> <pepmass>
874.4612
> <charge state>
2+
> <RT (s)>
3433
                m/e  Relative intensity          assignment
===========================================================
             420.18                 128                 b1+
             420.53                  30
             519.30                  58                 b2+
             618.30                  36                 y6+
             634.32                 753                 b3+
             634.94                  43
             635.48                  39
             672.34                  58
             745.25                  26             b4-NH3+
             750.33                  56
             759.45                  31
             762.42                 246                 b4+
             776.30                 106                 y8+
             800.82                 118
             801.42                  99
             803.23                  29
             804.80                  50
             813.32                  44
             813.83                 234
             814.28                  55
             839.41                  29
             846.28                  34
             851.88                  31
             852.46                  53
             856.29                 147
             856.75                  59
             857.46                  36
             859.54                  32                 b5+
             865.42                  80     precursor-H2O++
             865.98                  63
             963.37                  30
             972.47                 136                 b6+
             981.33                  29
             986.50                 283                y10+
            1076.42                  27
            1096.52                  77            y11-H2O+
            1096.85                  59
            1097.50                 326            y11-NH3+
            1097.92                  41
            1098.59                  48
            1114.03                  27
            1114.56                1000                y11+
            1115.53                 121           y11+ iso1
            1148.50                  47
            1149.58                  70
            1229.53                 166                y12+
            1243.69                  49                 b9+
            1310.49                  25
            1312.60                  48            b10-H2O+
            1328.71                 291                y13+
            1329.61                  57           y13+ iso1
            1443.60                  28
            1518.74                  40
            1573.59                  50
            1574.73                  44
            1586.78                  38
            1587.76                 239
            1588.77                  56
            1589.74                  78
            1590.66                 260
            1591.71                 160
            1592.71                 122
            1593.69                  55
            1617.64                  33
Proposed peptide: [TMTpro]-DVDQPIGTLSGGER
Assignment confidence: 0.99
Error: +0.3 ppm | Cleavages seen: 8 of 13 | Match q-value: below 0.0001

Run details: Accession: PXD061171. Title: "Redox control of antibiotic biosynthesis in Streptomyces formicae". Sample from Streptomyces formicae. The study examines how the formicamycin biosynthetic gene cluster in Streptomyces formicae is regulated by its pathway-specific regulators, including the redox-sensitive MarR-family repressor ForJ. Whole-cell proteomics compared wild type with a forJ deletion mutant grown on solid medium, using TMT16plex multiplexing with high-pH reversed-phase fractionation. Recorded for this sample: material: whole-cell biomass; medium: SFM agar; time: 5 days growth. Cleavage enzyme: trypsin. Precursors were fragmented using CID; instrument: Orbitrap Eclipse. Expect fragment mass errors of up to 0.5 m/z.